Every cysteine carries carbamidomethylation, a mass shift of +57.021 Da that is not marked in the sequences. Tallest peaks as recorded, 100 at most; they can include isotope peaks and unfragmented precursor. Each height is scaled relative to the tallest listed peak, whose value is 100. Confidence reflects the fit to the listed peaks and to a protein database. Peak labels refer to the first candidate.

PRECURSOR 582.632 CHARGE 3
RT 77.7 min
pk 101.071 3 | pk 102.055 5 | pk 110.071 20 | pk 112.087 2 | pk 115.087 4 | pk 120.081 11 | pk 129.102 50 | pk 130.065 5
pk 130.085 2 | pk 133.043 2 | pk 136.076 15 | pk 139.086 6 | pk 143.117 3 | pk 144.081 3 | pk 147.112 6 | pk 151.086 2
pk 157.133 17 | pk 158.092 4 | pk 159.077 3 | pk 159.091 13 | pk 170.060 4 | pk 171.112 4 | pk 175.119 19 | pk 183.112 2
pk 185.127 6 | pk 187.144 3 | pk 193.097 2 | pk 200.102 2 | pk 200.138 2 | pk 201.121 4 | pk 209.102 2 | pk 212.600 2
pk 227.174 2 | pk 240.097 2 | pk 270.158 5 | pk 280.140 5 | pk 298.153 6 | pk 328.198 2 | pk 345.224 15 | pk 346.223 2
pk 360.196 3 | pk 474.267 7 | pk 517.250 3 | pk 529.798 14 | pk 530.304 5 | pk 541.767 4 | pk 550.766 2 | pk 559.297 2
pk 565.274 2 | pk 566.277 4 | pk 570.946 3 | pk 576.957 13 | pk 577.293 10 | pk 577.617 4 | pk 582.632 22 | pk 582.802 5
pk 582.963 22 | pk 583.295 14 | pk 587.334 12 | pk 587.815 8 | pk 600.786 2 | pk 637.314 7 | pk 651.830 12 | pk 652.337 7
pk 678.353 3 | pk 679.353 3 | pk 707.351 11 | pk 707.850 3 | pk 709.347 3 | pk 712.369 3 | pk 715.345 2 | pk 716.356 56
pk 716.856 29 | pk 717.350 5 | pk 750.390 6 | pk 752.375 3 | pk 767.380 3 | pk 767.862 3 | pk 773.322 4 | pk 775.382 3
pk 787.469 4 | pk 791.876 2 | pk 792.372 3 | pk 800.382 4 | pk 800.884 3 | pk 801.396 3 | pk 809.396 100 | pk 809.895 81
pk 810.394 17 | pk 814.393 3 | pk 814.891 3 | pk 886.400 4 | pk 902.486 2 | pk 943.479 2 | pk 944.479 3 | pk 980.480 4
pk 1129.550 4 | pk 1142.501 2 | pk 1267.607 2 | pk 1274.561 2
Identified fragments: 102.055 Imm-E | 112.087 Imm-R-NH3 | 143.117 GL-CO internal | 158.092 b2++ | 159.091 Imm-W | 171.112 GL internal | 175.119 y1 | 183.112 TV-H2O internal | 201.121 TV internal | 298.153 b2-NH3 | 328.198 y3-NH3 | 345.224 y3 | 474.267 y4 | 529.798 y9++ | 530.304 y9++ isotope | 576.957 precursor-NH3+++ | 577.293 precursor-NH3+++ isotope | 582.632 precursor+++ | 582.963 precursor+++ isotope | 583.295 precursor+++ 2nd isotope | 651.830 y11++ | 652.337 y11++ isotope | 707.351 y12-H2O++ | 707.850 y12-H2O++ isotope | 716.356 y12++ | 716.856 y12++ isotope | 787.469 y7 | 800.382 y13-H2O++ | 800.884 y13-H2O++ isotope | 809.396 y13++ | 809.895 y13++ isotope | 810.394 y13++ 2nd isotope | 902.486 y8 | 1142.501 b9-NH3
Leading candidate: KWEEDRDTVIEGLR, high, 99%
Bonds covered: 9 of 13
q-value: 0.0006
Protein: 1-acyl-sn-glycerol-3-phosphate acyltransferase gamma (Agpat3, Q9D517)
Location: 147-160
Observed mass: 1744.874 Da
Order not fixed by the main ion series: E4-D5, T8-I10, G12-L13

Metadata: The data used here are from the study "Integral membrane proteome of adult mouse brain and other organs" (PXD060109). Sample origin: Mus musculus. Enzyme: trypsin.